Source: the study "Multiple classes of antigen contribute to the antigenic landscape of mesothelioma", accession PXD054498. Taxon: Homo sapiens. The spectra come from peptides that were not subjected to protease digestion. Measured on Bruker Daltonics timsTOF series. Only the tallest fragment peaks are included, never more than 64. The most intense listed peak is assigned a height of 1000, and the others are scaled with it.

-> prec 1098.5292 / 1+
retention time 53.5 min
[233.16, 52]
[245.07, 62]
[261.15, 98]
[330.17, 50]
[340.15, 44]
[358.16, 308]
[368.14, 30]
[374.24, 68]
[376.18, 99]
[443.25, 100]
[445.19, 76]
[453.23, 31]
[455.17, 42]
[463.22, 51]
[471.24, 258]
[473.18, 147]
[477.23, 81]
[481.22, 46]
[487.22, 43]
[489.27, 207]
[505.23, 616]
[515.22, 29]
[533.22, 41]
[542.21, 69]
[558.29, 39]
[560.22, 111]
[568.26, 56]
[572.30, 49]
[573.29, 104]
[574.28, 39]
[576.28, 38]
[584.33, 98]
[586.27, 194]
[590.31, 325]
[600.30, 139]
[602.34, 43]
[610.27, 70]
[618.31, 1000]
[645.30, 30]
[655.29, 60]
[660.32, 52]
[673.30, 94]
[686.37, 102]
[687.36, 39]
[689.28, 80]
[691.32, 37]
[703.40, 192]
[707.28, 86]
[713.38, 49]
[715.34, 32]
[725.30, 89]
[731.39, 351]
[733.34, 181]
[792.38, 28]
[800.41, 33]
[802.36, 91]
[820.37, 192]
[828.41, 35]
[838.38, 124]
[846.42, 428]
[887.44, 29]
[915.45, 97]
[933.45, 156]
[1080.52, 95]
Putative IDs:
1) IFIDEIDSF | 99%
Modifications: none; Chemical formula: C52H75N9O17; Monoisotopic mass: 1097.5281 Da; Explained intensity: 72%; Cleavages seen: 7 of 8; Source protein: Outer mitochondrial transmembrane helix translocase (ATAD1, Q8NBU5); Protein positions: 189-197; Taxon: Homo sapiens; Order taken from the database: I1-F2
Explained peaks:
a2+: 233.16
DE internal: 245.07
b2+: 261.15
IDE-H2O internal: 340.15
IDE internal: 358.16
y3+: 368.14
b3+: 374.24
FID internal: 376.18
EIDS internal: 445.19
y4-H2O+: 463.22
IDEI internal: 471.24
DEID internal: 473.18
y4+: 481.22
b4+: 489.27
FIDE internal: 505.23
a5+: 590.31
b5-H2O+: 600.30
y5+: 610.27
b5+: 618.31
a6+: 703.40
y6-H2O+: 707.28
b6-H2O+: 713.38
y6+: 725.30
b6+: 731.39
y7-H2O+: 820.37
b7-H2O+: 828.41
y7+: 838.38
b7+: 846.42
b8-H2O+: 915.45
b8+: 933.45
precursor-H2O+: 1080.52